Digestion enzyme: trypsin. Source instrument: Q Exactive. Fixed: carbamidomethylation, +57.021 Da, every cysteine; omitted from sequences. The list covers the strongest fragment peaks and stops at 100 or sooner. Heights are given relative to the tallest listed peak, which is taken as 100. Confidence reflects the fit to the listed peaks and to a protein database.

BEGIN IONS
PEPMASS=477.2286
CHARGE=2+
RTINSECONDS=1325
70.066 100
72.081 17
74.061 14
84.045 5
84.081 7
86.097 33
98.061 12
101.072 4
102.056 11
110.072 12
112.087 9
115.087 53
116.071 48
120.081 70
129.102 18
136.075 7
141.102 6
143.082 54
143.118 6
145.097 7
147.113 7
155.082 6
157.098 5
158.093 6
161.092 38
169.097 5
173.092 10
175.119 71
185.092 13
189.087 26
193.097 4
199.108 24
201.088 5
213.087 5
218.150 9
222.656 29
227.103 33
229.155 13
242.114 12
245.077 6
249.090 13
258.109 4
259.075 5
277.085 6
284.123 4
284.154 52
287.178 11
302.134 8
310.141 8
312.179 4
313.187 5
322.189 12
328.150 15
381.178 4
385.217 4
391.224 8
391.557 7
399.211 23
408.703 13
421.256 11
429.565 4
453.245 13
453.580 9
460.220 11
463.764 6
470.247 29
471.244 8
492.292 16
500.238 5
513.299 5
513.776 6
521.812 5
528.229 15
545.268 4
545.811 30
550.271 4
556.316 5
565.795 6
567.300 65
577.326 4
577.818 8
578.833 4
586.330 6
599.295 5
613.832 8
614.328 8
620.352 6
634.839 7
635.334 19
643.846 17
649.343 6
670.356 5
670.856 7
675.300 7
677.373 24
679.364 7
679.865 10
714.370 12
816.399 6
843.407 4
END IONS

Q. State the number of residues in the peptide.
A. 8 residues long.

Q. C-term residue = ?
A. Residue: arginine (R).

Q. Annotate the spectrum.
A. 175.119 y1+ +R, 322.189 y2+ +F, 421.256 y3+ +V, 492.292 y4+ +A, 620.352 y5+ +Q, 677.373 y6+ +G, 277.085 b2+ +M(ox)E, 158.093 y1-NH3+, 213.087 b2-CH4SO+, 259.075 b2-H2O+, 249.090 a2+, 72.081 imm V, 84.045 imm E-H2O, 101.072 imm Q, 102.056 imm E, 112.087 imm R-NH3, 120.081 imm F

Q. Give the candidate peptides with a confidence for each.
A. M(ox)EGQAVFR
Posterior probability: 99%
Competing matches: none in contention

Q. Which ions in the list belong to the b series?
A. b2.

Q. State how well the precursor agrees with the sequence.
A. The theoretical m/z is 477.2291, which gives an error of -1.1 ppm.

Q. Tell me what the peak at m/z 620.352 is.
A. m/z 620.352 is y5+: the last 5 residues (QAVFR), charge 1+.